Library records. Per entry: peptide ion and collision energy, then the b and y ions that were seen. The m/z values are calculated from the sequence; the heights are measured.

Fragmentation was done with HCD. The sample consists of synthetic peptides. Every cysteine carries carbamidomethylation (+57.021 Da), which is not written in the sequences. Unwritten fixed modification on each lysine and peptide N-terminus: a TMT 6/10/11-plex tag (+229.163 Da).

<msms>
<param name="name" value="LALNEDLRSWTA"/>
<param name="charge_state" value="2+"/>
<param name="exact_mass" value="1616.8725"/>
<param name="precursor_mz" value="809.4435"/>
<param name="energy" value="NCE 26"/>
<x>191.10 343.25 414.29 527.38 577.84 621.36 714.40 733.40 764.92 770.46 848.43 885.49 998.57 1091.51 1204.60 1275.63</x>
<int>3 9 8 7 8 4 10 95 14 6 6 100 4 11 11 24</int>
<assignment>"y2" "b1" "b2" "b3" "b8 2+" "b9 2+" "b10 2+" "y6" "b11 2+" "b5" "y7" "b6" "b7" "y9" "y10" "y11"</assignment>
</msms>

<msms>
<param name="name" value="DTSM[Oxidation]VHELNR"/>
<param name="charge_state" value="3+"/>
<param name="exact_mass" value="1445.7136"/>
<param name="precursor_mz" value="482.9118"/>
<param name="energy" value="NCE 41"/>
<x>175.12 289.16 334.68 345.20 402.25 446.24 531.29 533.28 668.35 680.31 767.42 779.38</x>
<int>55 9 52 26 50 31 100 91 63 25 9 5</int>
<assignment>"y1" "y2" "y5 2+" "b1" "y3" "b2" "y4" "b3" "y5" "b4" "y6" "b5"</assignment>
</msms>

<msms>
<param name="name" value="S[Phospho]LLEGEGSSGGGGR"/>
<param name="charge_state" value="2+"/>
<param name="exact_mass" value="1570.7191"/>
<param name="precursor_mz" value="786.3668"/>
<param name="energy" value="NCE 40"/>
<x>175.12 232.14 289.16 346.18 397.17 403.20 490.24 510.25 577.27 623.34 634.29 752.38 820.35 949.40 1062.48 1175.57</x>
<int>100 20 8 15 38 22 14 5 8 12 69 9 73 39 26 19</int>
<assignment>"y1" "y2" "y3" "y4" "b1" "y5" "y6" "b2" "y7" "b3" "y8" "b4" "y10" "y11" "y12" "y13"</assignment>
</msms>

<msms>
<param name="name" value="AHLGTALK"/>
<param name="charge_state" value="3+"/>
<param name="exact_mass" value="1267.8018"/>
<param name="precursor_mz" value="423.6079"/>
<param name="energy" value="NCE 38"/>
<x>219.64 276.18 301.21 304.69 355.21 376.28 438.27 489.36 551.35 560.40 608.37 661.44 709.42 718.47</x>
<int>20 7 39 17 3 57 100 37 6 17 5 6 2 9</int>
<assignment>"b2 2+" "b3 2+" "b1" "b4 2+" "b5 2+" "y1" "b2" "y2" "b3" "y3" "b4" "y4" "b5" "y5"</assignment>
</msms>

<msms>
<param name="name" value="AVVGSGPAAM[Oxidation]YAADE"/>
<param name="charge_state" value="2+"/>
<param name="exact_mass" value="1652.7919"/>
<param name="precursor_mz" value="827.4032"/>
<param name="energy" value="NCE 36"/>
<x>148.06 263.09 301.21 334.12 400.28 405.16 499.34 556.37 568.22 643.40 700.42 797.47 868.51 939.55 1086.58 1249.64</x>
<int>15 30 19 7 47 6 56 26 6 33 100 5 55 56 24 2</int>
<assignment>"y1" "y2" "b1" "y3" "b2" "y4" "b3" "b4" "y5" "b5" "b6" "b7" "b8" "b9" "b10" "b11"</assignment>
</msms>

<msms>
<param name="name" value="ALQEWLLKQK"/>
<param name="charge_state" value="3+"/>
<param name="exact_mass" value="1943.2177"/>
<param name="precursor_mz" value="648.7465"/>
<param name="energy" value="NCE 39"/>
<x>301.21 376.28 414.29 431.30 487.84 504.33 542.35 544.38 637.42 671.39 701.94 720.95 765.97 784.98 822.52 857.47 861.59 970.56 974.68 1083.64 1087.76</x>
<int>100 77 69 38 46 77 46 31 62 92 23 38 31 23 38 38 31 31 23 15 8</int>
<assignment>"b1" "y1" "b2" "y3 2+" "y4 2+" "y2" "b3" "y5 2+" "y6 2+" "b4" "y7 2+" "b8 2+" "y8 2+" "b9 2+" "y9 2+" "b5" "y3" "b6" "y4" "b7" "y5"</assignment>
</msms>

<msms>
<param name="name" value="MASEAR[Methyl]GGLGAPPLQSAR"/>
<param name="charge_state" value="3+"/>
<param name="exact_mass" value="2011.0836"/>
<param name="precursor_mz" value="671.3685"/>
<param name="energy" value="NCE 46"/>
<x>175.12 246.16 333.19 336.20 361.21 384.72 432.25 461.25 502.26 519.28 558.81 574.33 587.32 622.83 648.32 671.38 682.89 719.36 719.89 768.44 776.43 826.45 839.47 840.46 896.49 1009.58 1066.60 1123.62 1244.66</x>
<int>73 13 8 6 30 12 27 15 5 29 3 12 67 100 49 54 11 17 4 60 5 3 6 3 26 6 11 29 5</int>
<assignment>"y1" "y2" "y3" "y6 2+" "b1" "y7 2+" "b2" "y4" "b8 2+" "b3" "b9 2+" "y5" "b10 2+" "b11 2+" "b4" "y6" "y14 2+" "b5" "b13 2+" "y7" "b14 2+" "y17 2+" "y8" "b15 2+" "y9" "y10" "y11" "y12" "b11"</assignment>
</msms>

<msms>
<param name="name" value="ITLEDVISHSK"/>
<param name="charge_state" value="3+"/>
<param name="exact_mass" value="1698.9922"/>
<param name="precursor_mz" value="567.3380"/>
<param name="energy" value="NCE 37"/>
<x>300.69 343.25 344.20 376.28 400.75 444.30 450.28 463.31 557.39 600.37 679.38 686.43 687.40 800.48 801.46 899.55 900.52 1013.61 1100.64</x>
<int>25 9 22 20 6 10 5 75 15 27 2 13 49 9 100 2 41 9 6</int>
<assignment>"y3 2+" "b1" "y4 2+" "y1" "y5 2+" "b2" "y6 2+" "y2" "b3" "y3" "y10 2+" "b4" "y4" "y5" "b5" "y6" "b6" "b7" "b8"</assignment>
</msms>

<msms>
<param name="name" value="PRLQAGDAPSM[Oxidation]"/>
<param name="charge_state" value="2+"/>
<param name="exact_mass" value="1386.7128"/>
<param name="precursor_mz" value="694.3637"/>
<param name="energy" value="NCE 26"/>
<x>166.05 253.09 350.14 421.18 483.32 484.28 519.80 568.32 593.22 611.84 664.26 724.47 795.50 852.53 967.55 1038.59 1222.67</x>
<int>16 8 74 33 2 95 26 24 2 31 3 6 5 4 83 100 11</int>
<assignment>"y1" "y2" "y3" "y4" "b2" "b7 2+" "b8 2+" "b9 2+" "y6" "b10 2+" "y7" "b4" "b5" "b6" "b7" "b8" "b10"</assignment>
</msms>

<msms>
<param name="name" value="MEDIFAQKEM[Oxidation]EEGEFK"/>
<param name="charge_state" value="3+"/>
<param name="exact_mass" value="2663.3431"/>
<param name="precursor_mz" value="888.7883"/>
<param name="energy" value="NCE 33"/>
<x>361.21 376.28 490.25 523.34 605.28 652.39 709.41 711.40 718.36 775.92 800.92 838.45 849.44 865.43 900.47 913.96 936.47 967.49 974.00 978.48 1030.54 1064.53 1071.51 1145.04 1152.58</x>
<int>24 33 24 33 100 10 38 33 29 48 10 43 10 29 10 10 19 14 5 10 19 10 10 5 10</int>
<assignment>"b1" "y1" "b2" "y2" "b3" "y3" "y4" "b8 2+" "b4" "b9 2+" "y9 2+" "y5" "b10 2+" "b5" "y11 2+" "b11 2+" "b6" "y6" "y12 2+" "b12 2+" "y13 2+" "b7" "b14 2+" "b15 2+" "y15 2+"</assignment>
</msms>